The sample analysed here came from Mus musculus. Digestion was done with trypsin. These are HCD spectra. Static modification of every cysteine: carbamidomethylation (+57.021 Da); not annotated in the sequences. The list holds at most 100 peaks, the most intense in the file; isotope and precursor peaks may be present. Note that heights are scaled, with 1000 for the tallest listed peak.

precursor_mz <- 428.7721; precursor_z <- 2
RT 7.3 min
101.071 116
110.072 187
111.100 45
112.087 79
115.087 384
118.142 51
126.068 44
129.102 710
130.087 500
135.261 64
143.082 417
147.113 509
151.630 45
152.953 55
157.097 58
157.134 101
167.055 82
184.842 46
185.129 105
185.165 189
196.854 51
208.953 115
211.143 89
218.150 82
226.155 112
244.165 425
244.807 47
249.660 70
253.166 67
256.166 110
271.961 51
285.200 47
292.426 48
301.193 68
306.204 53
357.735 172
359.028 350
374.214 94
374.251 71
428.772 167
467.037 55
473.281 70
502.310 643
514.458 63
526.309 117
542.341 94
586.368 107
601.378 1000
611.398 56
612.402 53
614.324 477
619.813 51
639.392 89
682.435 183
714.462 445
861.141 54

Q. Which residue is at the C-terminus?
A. Lysine, written K.

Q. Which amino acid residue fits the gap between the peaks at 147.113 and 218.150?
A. With a residue mass of 71.037, alanine (A) matches the gap of 71.037.

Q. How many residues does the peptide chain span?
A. The peptide is 8 residues long.

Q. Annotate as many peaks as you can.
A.
  101.07 imm Q
  112.09 imm R-NH3
  115.09 a2
  129.10 y1-H2O
  130.09 y1-NH3
  143.08 b2
  147.11 y1
  157.13 internal AL-CO
  185.13 internal AL
  218.15 y2
  256.17 b3
  301.19 y5^2+
  357.74 y6^2+
  374.25 y3
  428.77 precursor^2+
  502.31 y4
  601.38 y5
  611.40 a6
  639.39 b6
  714.46 y6

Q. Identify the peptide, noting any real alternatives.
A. AALVQRAK
Match confidence: 99%
Lower-ranked matches: none in contention

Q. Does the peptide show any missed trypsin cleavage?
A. Yes: after R6 (1 in all).